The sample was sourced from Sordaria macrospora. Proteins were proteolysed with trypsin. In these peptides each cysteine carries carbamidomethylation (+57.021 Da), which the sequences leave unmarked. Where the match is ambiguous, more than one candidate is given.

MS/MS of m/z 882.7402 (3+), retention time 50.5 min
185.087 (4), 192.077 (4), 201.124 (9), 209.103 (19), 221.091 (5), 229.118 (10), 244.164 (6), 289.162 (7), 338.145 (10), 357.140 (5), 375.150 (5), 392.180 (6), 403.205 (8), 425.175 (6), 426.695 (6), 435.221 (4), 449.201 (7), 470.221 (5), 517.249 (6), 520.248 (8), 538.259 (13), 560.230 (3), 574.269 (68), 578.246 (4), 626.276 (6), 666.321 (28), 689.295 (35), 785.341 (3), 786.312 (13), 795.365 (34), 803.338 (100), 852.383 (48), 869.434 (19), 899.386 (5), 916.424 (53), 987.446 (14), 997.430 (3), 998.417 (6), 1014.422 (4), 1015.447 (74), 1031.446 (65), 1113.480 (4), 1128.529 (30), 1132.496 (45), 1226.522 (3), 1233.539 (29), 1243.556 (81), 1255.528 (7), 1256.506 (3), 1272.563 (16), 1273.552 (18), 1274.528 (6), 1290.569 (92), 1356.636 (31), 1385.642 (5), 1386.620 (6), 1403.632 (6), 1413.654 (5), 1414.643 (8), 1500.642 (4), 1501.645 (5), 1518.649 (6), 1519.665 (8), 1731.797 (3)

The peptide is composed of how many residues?
Residues: 24.

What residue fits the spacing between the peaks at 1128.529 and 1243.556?
The spacing comes out at 115.027. That corresponds to aspartate (D), residue mass 115.027.

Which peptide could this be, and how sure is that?
AHESLQEGYLDIGTTDINDGNNNR
Assignment confidence: very strong, 99%

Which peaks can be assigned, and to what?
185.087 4 none
192.077 4 none
201.124 9 int SL
209.103 19 b2
221.091 5 int GY
229.118 10 int LD
244.164 6 none
289.162 7 y2
338.145 10 b3
357.140 5 none
375.150 5 int GTTD
392.180 6 int YLD
403.205 8 y3
425.175 6 b4
426.695 6 b8²⁺
435.221 4 none
449.201 7 int GYLD
470.221 5 none
517.249 6 y4
520.248 8 b5-H2O
538.259 13 b5
560.230 3 none
574.269 68 y5
578.246 4 none
626.276 6 none
666.321 28 b6
689.295 35 y6
785.341 3 none
786.312 13 y7-NH3
795.365 34 b7
803.338 100 y7
852.383 48 b8
869.434 19 none
899.386 5 y8-NH3
916.424 53 y8
987.446 14 a9
997.430 3 b9-H2O
998.417 6 b9-NH3
1014.422 4 y9-NH3
1015.447 74 b9
1031.446 65 y9
1113.480 4 none
1128.529 30 b10
1132.496 45 y10
1226.522 3 b11-NH3
1233.539 29 y11
1243.556 81 b11
1255.528 7 none
1256.506 3 none
1272.563 16 y12-H2O
1273.552 18 y12-NH3
1274.528 6 none
1290.569 92 y12
1356.636 31 b12
1385.642 5 y13-H2O
1386.620 6 y13-NH3
1403.632 6 y13
1413.654 5 b13
1414.643 8 none
1500.642 4 none
1501.645 5 y14-NH3
1518.649 6 none
1519.665 8 none
1731.797 3 none